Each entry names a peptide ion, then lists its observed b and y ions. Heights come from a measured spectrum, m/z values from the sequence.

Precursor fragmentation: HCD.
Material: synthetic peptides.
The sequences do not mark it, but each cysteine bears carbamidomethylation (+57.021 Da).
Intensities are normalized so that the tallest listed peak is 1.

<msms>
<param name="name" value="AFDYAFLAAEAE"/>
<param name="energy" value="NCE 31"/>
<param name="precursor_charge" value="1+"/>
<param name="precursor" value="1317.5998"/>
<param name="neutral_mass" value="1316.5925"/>
<x>148.060 219.113 334.140 419.177 497.203 568.240 715.309 828.393 899.430 970.467</x>
<i>0.040 0.270 0.670 0.040 0.810 1.000 0.700 0.420 0.370 0.150</i>
<annotation>"y1" "b2" "b3" "y4" "b4" "b5" "b6" "b7" "b8" "b9"</annotation>
</msms>

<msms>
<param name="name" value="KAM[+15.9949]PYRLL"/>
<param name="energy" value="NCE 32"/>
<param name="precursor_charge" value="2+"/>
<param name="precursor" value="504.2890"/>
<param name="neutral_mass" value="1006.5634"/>
<x>132.102 200.139 331.205 347.175 382.200 401.287 404.723 438.742 564.350 661.403 808.439 879.476</x>
<i>0.060 0.090 0.040 0.080 0.070 0.040 0.020 0.050 0.050 1.000 0.260 0.350</i>
<annotation>"y1" "b2" "y5++" "b3" "b6++" "y3" "y6++" "b7++" "y4" "y5" "y6" "y7"</annotation>
</msms>

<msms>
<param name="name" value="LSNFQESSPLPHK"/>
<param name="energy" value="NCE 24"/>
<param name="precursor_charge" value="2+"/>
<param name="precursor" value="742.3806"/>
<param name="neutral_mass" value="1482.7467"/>
<x>147.113 201.123 284.172 315.166 381.224 462.235 585.301 590.293 591.361 642.323 678.393 685.839 719.336 765.425 893.400 894.468 1022.527 1103.537 1169.595 1283.638 1337.648</x>
<i>0.140 0.070 0.090 0.240 1.000 0.210 0.110 0.130 0.390 0.550 0.220 0.460 0.100 0.530 0.050 0.540 0.530 0.190 0.280 0.050 0.110</i>
<annotation>"y1" "b2" "y2" "b3" "y3" "b4" "y10++" "b5" "y5" "y11++" "y6" "y12++" "b6" "y7" "b8" "y8" "y9" "b10" "y10" "y11" "b12"</annotation>
</msms>

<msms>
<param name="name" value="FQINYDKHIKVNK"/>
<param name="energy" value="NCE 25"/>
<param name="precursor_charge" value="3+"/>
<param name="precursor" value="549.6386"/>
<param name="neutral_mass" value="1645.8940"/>
<x>147.113 261.156 276.134 360.224 369.735 389.218 433.782 488.319 491.296 523.756 572.827 601.403 629.849 686.391 738.462 750.420 781.352</x>
<i>0.020 0.020 0.370 0.020 0.050 0.030 0.100 0.030 0.010 0.020 0.050 0.030 0.290 1.000 0.030 0.100 0.020</i>
<annotation>"y1" "y2" "b2" "y3" "y6++" "b3" "y7++" "y4" "y8++" "b8++" "y9++" "y5" "y10++" "y11++" "y6" "y12++" "b6"</annotation>
</msms>

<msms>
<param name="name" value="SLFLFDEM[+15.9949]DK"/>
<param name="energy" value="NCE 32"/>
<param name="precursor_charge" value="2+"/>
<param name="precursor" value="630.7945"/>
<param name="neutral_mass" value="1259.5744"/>
<x>147.113 201.123 262.140 348.192 400.660 409.175 457.202 461.276 530.736 538.218 653.245 800.313 913.397 1060.466</x>
<i>0.050 0.760 0.050 0.550 0.030 0.130 0.020 0.030 0.020 0.190 0.330 1.000 0.470 0.380</i>
<annotation>"y1" "b2" "y2" "b3" "y6++" "y3" "y7++" "b4" "y8++" "y4" "y5" "y6" "y7" "y8"</annotation>
</msms>

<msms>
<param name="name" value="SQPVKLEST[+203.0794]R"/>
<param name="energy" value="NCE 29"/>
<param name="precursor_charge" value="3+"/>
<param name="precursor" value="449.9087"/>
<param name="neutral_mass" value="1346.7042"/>
<x>175.119 216.098 313.151 412.219 468.753 518.288 566.278 566.814 695.321 808.405 936.500 1035.568</x>
<i>0.030 1.000 0.010 0.010 0.240 0.040 0.090 0.410 0.160 0.300 0.300 0.040</i>
<annotation>"y1" "b2" "b3" "b4" "y6++" "y7++" "y3" "y8++" "y4" "y5" "y6" "y7"</annotation>
</msms>

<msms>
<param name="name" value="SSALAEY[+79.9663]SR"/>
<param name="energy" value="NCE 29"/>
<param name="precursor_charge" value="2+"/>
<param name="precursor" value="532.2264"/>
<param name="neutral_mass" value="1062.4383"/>
<x>175.071 175.119 246.108 359.193 409.676 445.194 488.710 505.181 634.223 705.260 818.344 889.382</x>
<i>0.060 0.060 0.270 0.040 0.180 0.030 0.050 0.120 0.340 1.000 0.300 0.150</i>
<annotation>"b2" "y1" "b3" "b4" "y6++" "y7++" "y8++" "y3" "y4" "y5" "y6" "y7"</annotation>
</msms>

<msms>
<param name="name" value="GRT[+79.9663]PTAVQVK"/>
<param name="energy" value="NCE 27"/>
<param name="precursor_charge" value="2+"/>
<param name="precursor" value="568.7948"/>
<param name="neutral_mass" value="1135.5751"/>
<x>147.113 214.130 246.181 374.240 382.179 395.144 446.208 473.308 495.742 544.345 664.281 742.446 763.350 891.408 990.477</x>
<i>0.230 0.050 0.200 0.090 0.050 0.750 0.120 0.050 0.050 0.050 0.070 1.000 0.180 0.360 0.200</i>
<annotation>"y1" "b2" "y2" "y3" "b7++" "b3" "b8++" "y4" "b9++" "y5" "b6" "y7" "b7" "b8" "b9"</annotation>
</msms>

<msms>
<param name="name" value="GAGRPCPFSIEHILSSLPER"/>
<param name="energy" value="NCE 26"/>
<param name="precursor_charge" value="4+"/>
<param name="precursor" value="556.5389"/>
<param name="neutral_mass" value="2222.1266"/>
<x>129.066 175.119 201.111 257.653 300.140 304.162 342.188 348.666 401.214 422.200 465.716 474.903 512.598 514.298 526.298 542.295 590.820 599.272 601.330 647.362 655.309 688.362 690.878 699.030 711.851 722.709 764.412 768.393 801.446 811.909 812.938 843.393 855.425 892.954 914.531</x>
<i>0.110 0.100 0.140 0.040 0.270 0.070 0.090 0.260 0.870 0.350 0.080 0.050 0.050 0.070 0.170 0.260 0.110 0.320 0.100 0.160 0.160 0.370 1.000 0.760 0.230 0.060 0.250 0.210 0.400 0.080 0.390 0.070 0.100 0.040 0.110</i>
<annotation>"b2" "y1" "y3++" "y4++" "b6++" "y2" "b4" "b7++" "y3" "b8++" "b9++" "b13+++" "b14+++" "y4" "y9++" "y14+++" "y10++" "b6" "y5" "y11++" "b12++" "y6" "y12++" "y18+++" "b13++" "y19+++" "y13++" "b14++" "y7" "b15++" "y14++" "b8" "b16++" "y15++" "y8"</annotation>
</msms>

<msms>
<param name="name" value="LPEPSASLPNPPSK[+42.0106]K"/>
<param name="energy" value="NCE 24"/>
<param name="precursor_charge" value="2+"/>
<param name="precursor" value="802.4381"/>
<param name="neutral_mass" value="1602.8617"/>
<x>147.113 211.144 317.218 340.187 437.239 501.303 524.271 595.309 598.356 632.848 682.341 697.370 712.399 745.896 795.425 809.452 922.536 1006.520 1009.568 1080.605 1103.573 1167.637 1264.690 1287.658 1393.732 1457.763</x>
<i>0.030 0.180 0.030 0.430 0.020 0.100 0.030 0.090 0.610 1.000 0.100 0.170 0.020 0.710 0.240 0.850 0.140 0.320 0.260 0.060 0.030 0.080 0.750 0.020 0.180 0.050</i>
<annotation>"y1" "b2" "y2" "b3" "b4" "y4" "b5" "b6" "y5" "y12++" "b7" "y13++" "y6" "y14++" "b8" "y7" "y8" "b10" "y9" "y10" "b11" "y11" "y12" "b13" "y13" "b14"</annotation>
</msms>